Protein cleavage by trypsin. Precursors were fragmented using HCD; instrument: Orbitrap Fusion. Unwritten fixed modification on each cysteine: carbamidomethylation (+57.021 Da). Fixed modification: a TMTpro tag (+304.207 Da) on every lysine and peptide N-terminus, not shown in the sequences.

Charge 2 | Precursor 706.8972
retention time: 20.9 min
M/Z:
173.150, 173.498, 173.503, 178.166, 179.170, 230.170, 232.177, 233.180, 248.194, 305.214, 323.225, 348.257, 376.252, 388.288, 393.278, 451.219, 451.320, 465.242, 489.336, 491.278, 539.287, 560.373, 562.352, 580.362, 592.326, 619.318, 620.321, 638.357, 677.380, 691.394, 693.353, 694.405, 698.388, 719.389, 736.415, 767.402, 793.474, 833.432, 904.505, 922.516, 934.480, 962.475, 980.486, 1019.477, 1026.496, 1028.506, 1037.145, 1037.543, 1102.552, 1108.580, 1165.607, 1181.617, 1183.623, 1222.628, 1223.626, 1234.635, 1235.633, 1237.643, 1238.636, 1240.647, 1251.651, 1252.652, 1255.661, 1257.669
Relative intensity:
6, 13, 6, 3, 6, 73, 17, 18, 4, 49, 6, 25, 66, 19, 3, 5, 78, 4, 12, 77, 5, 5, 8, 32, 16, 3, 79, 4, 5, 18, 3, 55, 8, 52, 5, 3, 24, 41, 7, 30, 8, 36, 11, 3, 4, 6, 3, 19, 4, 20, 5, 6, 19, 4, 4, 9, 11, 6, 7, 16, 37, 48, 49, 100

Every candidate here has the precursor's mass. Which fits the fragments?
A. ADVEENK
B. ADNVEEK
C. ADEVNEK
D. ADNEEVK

(C)
Matches among the b and y ions: 8 for A, 8 for B, 12 for C and 6 for D.

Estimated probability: 99%
Identified fragments:
- y1, 451.320
- y2, 580.362
- y3, 694.405
- y4, 793.474
- y5, 922.516
- y6, 1037.543
- b1, 376.252
- b2, 491.278
- b3, 620.321
- b4, 719.389
- b5, 833.432
- b6, 962.475
- y2-H2O, 562.352
- y3-NH3, 677.380
- y5-H2O, 904.505
- a1, 348.257
- a3, 592.326
- a4, 691.394
- a6, 934.480
- p-NH3^2+, 698.388
- intact tag, 305.214